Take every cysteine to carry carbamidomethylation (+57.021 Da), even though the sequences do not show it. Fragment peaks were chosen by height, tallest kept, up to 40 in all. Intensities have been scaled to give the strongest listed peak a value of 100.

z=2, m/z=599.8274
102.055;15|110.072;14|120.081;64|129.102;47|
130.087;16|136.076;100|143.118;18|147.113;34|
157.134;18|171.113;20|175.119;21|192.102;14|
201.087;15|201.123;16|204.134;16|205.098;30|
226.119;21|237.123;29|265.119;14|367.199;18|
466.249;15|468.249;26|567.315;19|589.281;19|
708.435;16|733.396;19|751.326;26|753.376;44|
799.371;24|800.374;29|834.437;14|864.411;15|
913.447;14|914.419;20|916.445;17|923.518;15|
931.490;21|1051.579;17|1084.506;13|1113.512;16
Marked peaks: y1 at 147.113; y6 at 708.435; y8 at 923.518; y10 at 1051.579; b2 at 205.098; y1-18 at 129.102; y1-17 at 130.087; y2-17 at 201.123; immonium F at 120.081; immonium Y at 136.076
Proposed peptide: FGASQLTYLAK (confidence 0.99)
Calculated monoisotopic mass: 1197.6394 Da; Error: +0.7 ppm; Share of listed intensity explained: 38%; Cleavages seen: 5 of 10; Species: Vibrio cholerae; Measured neutral mass: 1197.640 Da; Stretches of unproven order: S4-Q5, L6-A10
Probable co-eluting peptide: YTYAGIGGTYGEVTYGK, 3+, precursor 600.62. Ions: y2 at 204.134; b2 at 265.119; y3 at 367.199; y4 at 468.249; y5 at 567.315; y7 at 753.376; y8 at 916.445

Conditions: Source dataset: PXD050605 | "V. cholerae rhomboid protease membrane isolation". Sample from Vibrio cholerae O1 biovar El Tor str. N16961. Conditions of this sample: strain: N16961; material: membrane fraction; fraction: gel band 10. The digesting enzyme was trypsin. The mass spectrometer used for acquisition was Orbitrap Fusion Lumos.